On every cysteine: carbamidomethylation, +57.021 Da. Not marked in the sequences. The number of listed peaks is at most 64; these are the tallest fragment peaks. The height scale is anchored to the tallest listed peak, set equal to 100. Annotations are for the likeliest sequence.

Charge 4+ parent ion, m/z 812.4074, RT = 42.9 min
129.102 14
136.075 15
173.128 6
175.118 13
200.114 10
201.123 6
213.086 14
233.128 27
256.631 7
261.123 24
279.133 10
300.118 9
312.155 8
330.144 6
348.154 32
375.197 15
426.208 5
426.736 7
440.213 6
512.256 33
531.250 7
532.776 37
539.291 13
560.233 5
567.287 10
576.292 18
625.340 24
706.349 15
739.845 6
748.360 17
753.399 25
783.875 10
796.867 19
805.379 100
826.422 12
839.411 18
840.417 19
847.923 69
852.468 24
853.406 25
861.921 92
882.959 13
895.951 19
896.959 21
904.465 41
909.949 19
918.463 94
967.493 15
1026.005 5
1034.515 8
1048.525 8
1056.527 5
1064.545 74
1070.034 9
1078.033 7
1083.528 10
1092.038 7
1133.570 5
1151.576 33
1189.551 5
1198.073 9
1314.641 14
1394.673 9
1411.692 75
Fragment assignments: 805.379 -> b13++ | 918.463 -> b15++ | 861.921 -> b14++ | 1411.692 -> y12 | 1064.545 -> y9 | 532.776 -> y9++ | 1151.576 -> y10 | 512.256 -> y4 | 348.154 -> PYS internal | 233.128 -> PY-CO internal | 853.406 -> b14-NH3++ | 753.399 -> y6 | 261.123 -> PY internal | 852.468 -> y7 | 625.340 -> y5 | 796.867 -> b13-NH3++ | 909.949 -> b15-NH3++ | 576.292 -> y10++ | 748.360 -> b12++ | 967.493 -> y8 | 136.075 -> immonium Y | 375.197 -> y3 | 706.349 -> y12++ | 213.086 -> PD internal | 1314.641 -> y11 | 175.118 -> y1 | 539.291 -> b4 | 567.287 -> y10-H2O++ | 200.114 -> b1 | 1083.528 -> b18-NH3++ | 1198.073 -> b20++ | 1394.673 -> y12-NH3 | 300.118 -> SPD internal | 312.155 -> PDV internal | 1048.525 -> b17++ | 426.736 -> y7++ | 256.631 -> y4++ | 1092.038 -> b18++ | 330.144 -> PYS-H2O internal | 739.845 -> b12-NH3++ | 440.213 -> PDVQ internal | 1133.570 -> y10-H2O | 426.208 -> b3 | 560.233 -> PYSPD internal
Peptide call: [Carbamyl]-RPEIPTEQSREENLIPYSPDVQIHAER - 99%
Modifications: carbamylation on the N-terminus; Protein: ER membrane protein complex subunit 1 (EMC1, Q8N766); Location: 882-908; Protein's organism: Homo sapiens; Residues whose order the peaks leave open: P2-E3, P5-E12, A25-E26

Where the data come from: This one is from Homo sapiens. The sample: clinical group: histologically normal; time: fetal; material: testis; extract: basic reversed-phase peptide fractionation; method: basic reversed-phase fractionation, LTQ Orbitrap Elite; fraction: 21. Digest: trypsin. Precursor fragmentation: HCD.